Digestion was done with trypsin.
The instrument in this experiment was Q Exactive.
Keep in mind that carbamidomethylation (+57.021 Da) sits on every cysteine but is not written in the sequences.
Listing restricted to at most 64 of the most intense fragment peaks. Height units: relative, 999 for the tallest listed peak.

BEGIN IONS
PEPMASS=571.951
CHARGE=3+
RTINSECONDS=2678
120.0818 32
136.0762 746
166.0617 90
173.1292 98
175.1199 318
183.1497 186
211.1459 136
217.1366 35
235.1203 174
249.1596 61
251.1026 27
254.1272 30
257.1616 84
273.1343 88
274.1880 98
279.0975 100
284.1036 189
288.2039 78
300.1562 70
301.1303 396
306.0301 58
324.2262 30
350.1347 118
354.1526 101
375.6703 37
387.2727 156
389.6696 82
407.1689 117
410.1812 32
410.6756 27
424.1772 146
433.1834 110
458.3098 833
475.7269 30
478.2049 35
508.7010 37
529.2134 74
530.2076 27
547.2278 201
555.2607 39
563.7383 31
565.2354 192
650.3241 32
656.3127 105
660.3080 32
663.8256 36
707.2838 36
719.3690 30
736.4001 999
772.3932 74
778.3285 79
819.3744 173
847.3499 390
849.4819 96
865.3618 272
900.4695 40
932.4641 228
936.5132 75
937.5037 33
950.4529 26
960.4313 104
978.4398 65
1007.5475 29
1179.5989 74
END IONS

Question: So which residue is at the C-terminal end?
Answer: The residue is arginine (R).

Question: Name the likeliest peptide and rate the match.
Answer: YHPHGDASIYDALVR
ID confidence: 99%

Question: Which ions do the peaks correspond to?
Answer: [(175.1199, "y1"), (274.1880, "y2"), (387.2727, "y3"), (458.3098, "y4"), (736.4001, "y6"), (849.4819, "y7"), (936.5132, "y8"), (1007.5475, "y9"), (1179.5989, "y11"), (301.1303, "b2"), (707.2838, "b6"), (354.1526, "b6²⁺"), (778.3285, "b7"), (389.6696, "b7²⁺"), (865.3618, "b8"), (433.1834, "b8²⁺"), (978.4398, "b9"), (257.1616, "y2-NH3"), (719.3690, "y6-NH3"), (650.3241, "y12-NH3²⁺"), (847.3499, "b8-H2O"), (424.1772, "b8-H2O²⁺"), (960.4313, "b9-H2O"), (273.1343, "a2"), (950.4529, "a9"), (235.1203, "internal-HP"), (251.1026, "internal-YD-CO"), (279.0975, "internal-YD"), (300.1562, "internal-DAL"), (350.1347, "internal-YDA"), (407.1689, "internal-PHGD"), (478.2049, "internal-PHGDA"), (565.2354, "internal-PHGDAS"), (136.0762, "imm Y")]

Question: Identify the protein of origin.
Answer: DNA gyrase subunit A (gyrA, Q57D40), residues 81 to 95.

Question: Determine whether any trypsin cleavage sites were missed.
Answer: No site was missed.

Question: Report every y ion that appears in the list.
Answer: y1, y2, y3, y4, y6, y7, y8, y9 and y11.